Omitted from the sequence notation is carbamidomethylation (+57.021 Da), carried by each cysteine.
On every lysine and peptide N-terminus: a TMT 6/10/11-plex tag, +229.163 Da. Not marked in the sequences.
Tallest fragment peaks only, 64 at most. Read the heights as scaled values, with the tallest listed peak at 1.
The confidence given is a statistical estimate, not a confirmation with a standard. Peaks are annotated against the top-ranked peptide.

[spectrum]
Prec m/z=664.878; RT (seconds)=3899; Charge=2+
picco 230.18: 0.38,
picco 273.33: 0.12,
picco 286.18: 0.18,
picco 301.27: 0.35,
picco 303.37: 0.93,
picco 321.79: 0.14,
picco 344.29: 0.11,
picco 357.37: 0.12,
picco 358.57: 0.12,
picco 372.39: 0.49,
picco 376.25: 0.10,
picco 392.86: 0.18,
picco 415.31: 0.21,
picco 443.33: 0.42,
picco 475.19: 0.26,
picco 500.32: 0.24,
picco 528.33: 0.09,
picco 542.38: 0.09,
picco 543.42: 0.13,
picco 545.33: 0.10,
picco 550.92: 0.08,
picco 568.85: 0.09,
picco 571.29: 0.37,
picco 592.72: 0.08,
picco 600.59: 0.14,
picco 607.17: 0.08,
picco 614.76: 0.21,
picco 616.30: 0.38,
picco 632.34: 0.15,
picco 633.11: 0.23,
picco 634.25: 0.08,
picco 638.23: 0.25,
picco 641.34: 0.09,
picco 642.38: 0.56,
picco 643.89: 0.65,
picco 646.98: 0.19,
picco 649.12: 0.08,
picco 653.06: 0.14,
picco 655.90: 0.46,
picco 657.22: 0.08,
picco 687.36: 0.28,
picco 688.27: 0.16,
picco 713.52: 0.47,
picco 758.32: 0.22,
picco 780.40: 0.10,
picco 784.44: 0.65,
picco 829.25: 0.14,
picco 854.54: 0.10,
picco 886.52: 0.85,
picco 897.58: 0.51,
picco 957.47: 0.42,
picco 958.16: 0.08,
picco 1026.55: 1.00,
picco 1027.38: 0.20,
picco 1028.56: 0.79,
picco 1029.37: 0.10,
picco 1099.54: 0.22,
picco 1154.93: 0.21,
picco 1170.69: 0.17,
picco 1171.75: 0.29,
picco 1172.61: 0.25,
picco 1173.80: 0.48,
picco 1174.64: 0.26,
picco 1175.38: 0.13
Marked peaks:
* 303.37 = y2 +QR
* 545.33 = y4 +LE
* 616.30 = y5 +A
* 687.36 = y6 +A
* 758.32 = y7 +A
* 886.52 = y9 +GA
* 957.47 = y10 +A
* 1028.56 = y11 +A
* 301.27 = b1 +A
* 372.39 = b2 +A
* 443.33 = b3 +A
* 500.32 = b4 +G
* 571.29 = b5 +A
* 642.38 = b6 +A
* 713.52 = b7 +A
* 784.44 = b8 +A
* 897.58 = b9 +L
* 1026.55 = b10 +E
* 286.18 = y2-NH3
* 528.33 = y4-NH3
* 344.29 = a2
* 415.31 = a3
* 543.42 = a5
* 655.90 = parent-H2O^2
* 688.27 = y6 isotope
* 1027.38 = b10 isotope
* 1029.37 = y11 isotope
Proposed peptide: AAAGAAAALEQR
P(correct): 99%
Other possibilities: none found
Modifications: only the fixed ones | Calculated mass: 1327.7411 Da | Explained intensity: 62% | Cleavages seen: 10 of 11 | Protein's organism: Paratrimastix pyriformis

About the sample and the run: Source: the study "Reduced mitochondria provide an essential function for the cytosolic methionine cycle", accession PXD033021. The sample analysed here came from Paratrimastix pyriformis. Digestion was done with trypsin. MS/MS on Orbitrap Fusion, fragmentation by CID. Expect fragment mass errors of up to 0.5 m/z.